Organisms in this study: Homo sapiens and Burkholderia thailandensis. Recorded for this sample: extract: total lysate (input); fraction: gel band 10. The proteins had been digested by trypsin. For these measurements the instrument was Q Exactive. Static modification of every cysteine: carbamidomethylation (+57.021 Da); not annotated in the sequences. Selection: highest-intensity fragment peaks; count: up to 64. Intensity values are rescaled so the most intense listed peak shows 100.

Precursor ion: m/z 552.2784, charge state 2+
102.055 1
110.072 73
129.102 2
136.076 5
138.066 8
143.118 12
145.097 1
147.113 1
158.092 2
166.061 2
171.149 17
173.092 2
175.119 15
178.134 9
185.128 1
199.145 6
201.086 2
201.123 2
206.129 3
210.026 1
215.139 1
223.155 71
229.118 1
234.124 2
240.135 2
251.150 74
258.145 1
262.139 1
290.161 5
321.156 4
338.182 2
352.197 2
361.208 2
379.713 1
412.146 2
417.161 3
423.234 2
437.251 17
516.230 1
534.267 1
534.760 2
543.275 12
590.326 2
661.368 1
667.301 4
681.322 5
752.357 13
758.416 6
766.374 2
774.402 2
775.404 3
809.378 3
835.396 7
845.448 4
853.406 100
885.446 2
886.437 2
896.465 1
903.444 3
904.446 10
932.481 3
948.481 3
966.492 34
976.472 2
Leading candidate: HLTAEDVYR (99%)
Formula: C48H74N14O16
Calculated monoisotopic mass: 1102.5407 Da
Precursor error: +1.4 ppm
Intensity explained: 78%
Backbone bonds with an ion: 7 of 8
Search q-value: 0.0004
Species: Burkholderia thailandensis
Observed mass: 1102.542 Da
Order taken from the database: E5-D6
Peak annotations:
102.055 1 imm(E)
110.072 73 imm(H)
129.102 2 unknown
136.076 5 imm(Y)
138.066 8 unknown
143.118 12 unknown
145.097 1 internal TA-CO
147.113 1 unknown
158.092 2 y1-NH3
166.061 2 unknown
171.149 17 unknown
173.092 2 internal TA
175.119 15 y1
178.134 9 unknown
185.128 1 unknown
199.145 6 unknown
201.086 2 internal AE
201.123 2 unknown
206.129 3 unknown
210.026 1 unknown
215.139 1 internal LT
223.155 71 a2
229.118 1 unknown
234.124 2 unknown
240.135 2 unknown
251.150 74 b2
258.145 1 unknown
262.139 1 unknown
290.161 5 unknown
321.156 4 y2-NH3
338.182 2 y2
352.197 2 b3
361.208 2 unknown
379.713 1 unknown
412.146 2 unknown
417.161 3 internal TAED
423.234 2 b4
437.251 17 y3
516.230 1 unknown
534.267 1 b5-H2O
534.760 2 unknown
543.275 12 prec-H2O++
590.326 2 unknown
661.368 1 unknown
667.301 4 b6
681.322 5 y5
752.357 13 y6
758.416 6 unknown
766.374 2 b7
774.402 2 unknown
775.404 3 unknown
809.378 3 unknown
835.396 7 y7-H2O
845.448 4 unknown
853.406 100 y7
885.446 2 unknown
886.437 2 unknown
896.465 1 unknown
903.444 3 unknown
904.446 10 unknown
932.481 3 unknown
948.481 3 y8-H2O
966.492 34 y8
976.472 2 unknown